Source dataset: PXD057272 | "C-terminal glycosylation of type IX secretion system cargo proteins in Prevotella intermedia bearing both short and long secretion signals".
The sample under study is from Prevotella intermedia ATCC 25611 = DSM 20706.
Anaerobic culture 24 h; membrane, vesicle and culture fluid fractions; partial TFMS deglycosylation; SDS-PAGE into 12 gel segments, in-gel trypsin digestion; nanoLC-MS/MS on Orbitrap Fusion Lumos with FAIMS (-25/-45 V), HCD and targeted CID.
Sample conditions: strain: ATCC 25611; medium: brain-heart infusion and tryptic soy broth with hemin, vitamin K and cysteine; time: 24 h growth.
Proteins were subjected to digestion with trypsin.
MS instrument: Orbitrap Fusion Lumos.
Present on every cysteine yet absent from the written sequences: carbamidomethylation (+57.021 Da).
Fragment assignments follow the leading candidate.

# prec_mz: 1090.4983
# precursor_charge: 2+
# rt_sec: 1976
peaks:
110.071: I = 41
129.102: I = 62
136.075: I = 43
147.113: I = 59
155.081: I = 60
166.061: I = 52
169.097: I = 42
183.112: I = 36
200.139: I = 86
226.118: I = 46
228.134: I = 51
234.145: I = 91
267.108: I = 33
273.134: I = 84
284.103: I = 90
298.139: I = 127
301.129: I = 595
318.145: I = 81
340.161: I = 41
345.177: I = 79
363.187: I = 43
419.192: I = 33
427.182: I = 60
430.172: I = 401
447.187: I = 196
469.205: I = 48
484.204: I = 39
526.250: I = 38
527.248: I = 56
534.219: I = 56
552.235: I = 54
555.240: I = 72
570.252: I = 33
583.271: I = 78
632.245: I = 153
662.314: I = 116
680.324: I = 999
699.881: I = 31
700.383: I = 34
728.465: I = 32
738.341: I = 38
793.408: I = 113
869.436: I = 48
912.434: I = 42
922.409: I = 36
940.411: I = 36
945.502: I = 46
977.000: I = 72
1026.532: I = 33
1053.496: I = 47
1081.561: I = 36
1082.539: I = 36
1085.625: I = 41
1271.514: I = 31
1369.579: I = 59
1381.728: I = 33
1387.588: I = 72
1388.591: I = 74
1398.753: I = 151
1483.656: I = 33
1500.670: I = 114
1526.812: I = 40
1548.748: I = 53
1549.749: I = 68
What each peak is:
680.32: y6
301.13: b2
430.17: b3
447.19: internal PGYE
632.25: b4
1500.67: b12
793.41: y7
234.15: y2
273.13: a2
318.15: internal PGY
345.18: y3-18
583.27: y5
1388.59: b11 M+1
1387.59: b11
1549.75: y14 M+1
129.10: y1-18
155.08: internal PG
147.11: y1
1369.58: b11-18
534.22: internal PGYES
1548.75: y14
469.21: internal PQNE
226.12: internal PQ
136.08: imm Y
363.19: y3
340.16: internal PQN
110.07: imm H
526.25: y4
267.11: internal HE
570.25: internal PQNET
1483.66: b12-17
Shortlist:
1) YHEW[Oxidation]PQNETSVIPGYESK (90%)
Formula: C98H138N24O33; Calculated monoisotopic mass: 2178.9858 Da; Error: -1.7 ppm; Explained intensity: 69%; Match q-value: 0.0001; Observed mass: 2178.982 Da; Order not shown by the fragments: Y1-H2, P5-V11